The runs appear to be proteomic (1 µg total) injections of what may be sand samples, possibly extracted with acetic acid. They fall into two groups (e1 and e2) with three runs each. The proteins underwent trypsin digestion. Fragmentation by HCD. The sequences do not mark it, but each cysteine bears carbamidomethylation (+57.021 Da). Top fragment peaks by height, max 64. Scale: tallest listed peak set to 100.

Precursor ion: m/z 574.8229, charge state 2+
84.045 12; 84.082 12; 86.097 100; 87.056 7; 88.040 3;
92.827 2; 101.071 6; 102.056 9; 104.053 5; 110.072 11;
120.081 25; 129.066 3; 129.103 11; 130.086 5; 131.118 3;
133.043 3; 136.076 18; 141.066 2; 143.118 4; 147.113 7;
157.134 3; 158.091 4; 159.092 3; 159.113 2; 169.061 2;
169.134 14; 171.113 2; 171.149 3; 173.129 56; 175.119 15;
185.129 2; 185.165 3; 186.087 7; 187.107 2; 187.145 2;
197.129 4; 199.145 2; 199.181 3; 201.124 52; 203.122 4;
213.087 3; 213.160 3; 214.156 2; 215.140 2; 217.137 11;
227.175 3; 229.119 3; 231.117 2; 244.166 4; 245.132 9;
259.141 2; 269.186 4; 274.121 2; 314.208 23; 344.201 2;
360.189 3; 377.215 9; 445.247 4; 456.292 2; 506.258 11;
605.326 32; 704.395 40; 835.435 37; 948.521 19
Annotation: y1 +R at 175.119 | y3 +TT at 377.215 | y4 +E at 506.258 | y5 +V at 605.326 | y6 +V at 704.395 | y7 +M at 835.435 | y8 +L at 948.521 | b2 +SL at 201.124 | b3 +L at 314.208 | b4 +M at 445.247 | y1-NH3 at 158.091 | y2-NH3 at 259.141 | y3-NH3 at 360.189 | a2 at 173.129 | int VV-CO at 171.149 | int VV at 199.145 | int LL-CO at 199.181 | int MV-CO at 203.122 | int LM-CO at 217.137 | int LL at 227.175 | int VE at 229.119 | int MV at 231.117 | int LM at 245.132 | int LMV at 344.201 | imm E-H2O at 84.045 | imm L/I at 86.097 | imm E at 102.056 | imm M at 104.053
Assignment: SLLMVVETTR (very high)
Elemental formula: C49H89N13O16S
Calculated monoisotopic mass: 1147.6271 Da
Matched intensity: 71%
Bonds covered: 7 of 9
Neutral mass: 1147.631 Da
Residues the ladder does not order: S1-L2